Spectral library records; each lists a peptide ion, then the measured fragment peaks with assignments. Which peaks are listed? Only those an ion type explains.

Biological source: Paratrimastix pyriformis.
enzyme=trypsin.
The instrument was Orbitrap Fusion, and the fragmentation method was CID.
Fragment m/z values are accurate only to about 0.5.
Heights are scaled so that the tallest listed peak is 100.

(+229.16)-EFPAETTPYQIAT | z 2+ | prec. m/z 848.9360
#1 (359.3 5) "b1"
#2 (432.1 3) "y4"
#3 (506.3 10) "b2"
#4 (674.4 11) "b4"
#5 (692.3 26) "y6"
#6 (693.3 6) "y6 isotope"
#7 (793.4 11) "y7"
#8 (803.5 10) "b5"
#9 (804.4 4) "b5 isotope"
#10 (840.0 100) "precursor-H2O²⁺"
#11 (894.6 5) "y8"
#12 (904.6 14) "b6"
#13 (1005.5 63) "b7"
#14 (1023.6 3) "y9"
#15 (1191.6 6) "y11"
#16 (1265.6 4) "b9"
#17 (1338.8 6) "y12"
#18 (1393.8 9) "b10"
Chance of being right: 99%

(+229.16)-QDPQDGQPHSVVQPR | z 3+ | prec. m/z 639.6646
#1 (272.2 7) "y2"
#2 (358.3 6) "b1"
#3 (400.2 6) "y3"
#4 (411.8 12) "y7²⁺"
#5 (451.4 34) "y8-H2O²⁺"
#6 (460.3 71) "y8²⁺"
#7 (473.2 100) "b2"
#8 (474.2 11) "b2 isotope"
#9 (499.3 14) "y4"
#10 (552.9 62) "y10²⁺"
#11 (598.5 18) "y5"
#12 (607.8 28) "b9-H2O²⁺"
#13 (610.2 3) "y11²⁺"
#14 (616.8 15) "b9²⁺"
#15 (633.7 15) "precursor-H2O³⁺"
#16 (660.3 6) "b10²⁺"
#17 (667.3 6) "y6-H2O"
#18 (685.4 51) "y6"
#19 (686.5 10) "y6 isotope"
#20 (698.3 12) "b4"
#21 (699.5 3) "b4 isotope"
#22 (700.8 9) "b11-H2O²⁺"
#23 (709.9 4) "b11²⁺"
#24 (723.0 97) "y13²⁺"
#25 (759.5 6) "b12²⁺"
#26 (813.4 63) "b5"
#27 (822.4 12) "y7"
#28 (823.5 14) "b13²⁺"
#29 (870.4 9) "b6"
#30 (919.6 61) "y8"
#31 (1104.6 3) "y10"
Chance of being right: 99%

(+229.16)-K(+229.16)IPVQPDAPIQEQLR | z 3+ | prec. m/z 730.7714
#1 (294.4 6) "b1²⁺"
#2 (350.8 13) "b2²⁺"
#3 (416.2 4) "y3"
#4 (442.4 4) "y7²⁺"
#5 (449.1 34) "b4²⁺"
#6 (513.0 100) "b5²⁺"
#7 (545.2 5) "y4"
#8 (584.0 9) "y10²⁺"
#9 (587.4 8) "b1"
#10 (618.7 25) "b7²⁺"
#11 (654.3 13) "b8²⁺"
#12 (693.9 9) "b9-H2O²⁺"
#13 (700.5 16) "b2"
#14 (786.4 4) "y6"
#15 (823.7 6) "b11²⁺"
#16 (883.5 21) "y7"
#17 (884.7 14) "y7 isotope"
#18 (888.3 6) "b12²⁺"
#19 (896.6 10) "b4"
#20 (897.6 4) "b4 isotope"
#21 (954.6 25) "y8"
#22 (1024.7 13) "b5"
#23 (1025.8 8) "b5 isotope"
#24 (1069.5 3) "y9"
#25 (1166.6 33) "y10"
#26 (1167.6 25) "y10 isotope"
#27 (1307.9 4) "b8"
Chance of being right: 99%

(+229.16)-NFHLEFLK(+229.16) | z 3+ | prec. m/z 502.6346
#1 (314.9 60) "b3²⁺"
#2 (344.3 14) "b1"
#3 (371.3 35) "b4²⁺"
#4 (376.3 49) "y1"
#5 (377.2 7) "y1 isotope"
#6 (435.7 100) "b5²⁺"
#7 (489.4 29) "y2"
#8 (491.1 14) "b2"
#9 (496.6 13) "precursor-H2O³⁺"
#10 (509.4 28) "b6²⁺"
#11 (565.9 20) "b7²⁺"
#12 (628.3 49) "b3"
#13 (629.2 18) "b3 isotope"
#14 (636.3 58) "y3"
#15 (637.3 11) "y3 isotope"
#16 (741.3 10) "b4"
#17 (742.2 6) "b4 isotope"
#18 (765.4 36) "y4"
#19 (766.5 8) "y4 isotope"
Chance of being right: 99%

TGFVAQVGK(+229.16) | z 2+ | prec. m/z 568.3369
#1 (306.3 10) "b3"
#2 (376.3 12) "y1"
#3 (405.3 9) "b4"
#4 (415.8 4) "y6²⁺"
#5 (433.3 100) "y2"
#6 (434.2 6) "y2 isotope"
#7 (448.2 3) "a5"
#8 (458.2 7) "b5-H2O"
#9 (476.2 14) "b5"
#10 (477.3 2) "b5 isotope"
#11 (489.4 5) "y7²⁺"
#12 (532.4 37) "y3"
#13 (533.6 7) "y3 isotope"
#14 (559.5 15) "precursor-H2O²⁺"
#15 (586.2 6) "b6-H2O"
#16 (604.2 13) "b6"
#17 (660.4 24) "y4"
#18 (661.4 1) "y4 isotope"
#19 (685.3 7) "b7-H2O"
#20 (686.3 12) "b7-NH3"
#21 (687.4 1) "b7-NH3 isotope"
#22 (703.3 54) "b7"
#23 (731.6 26) "y5"
#24 (760.3 4) "b8"
Chance of being right: 99%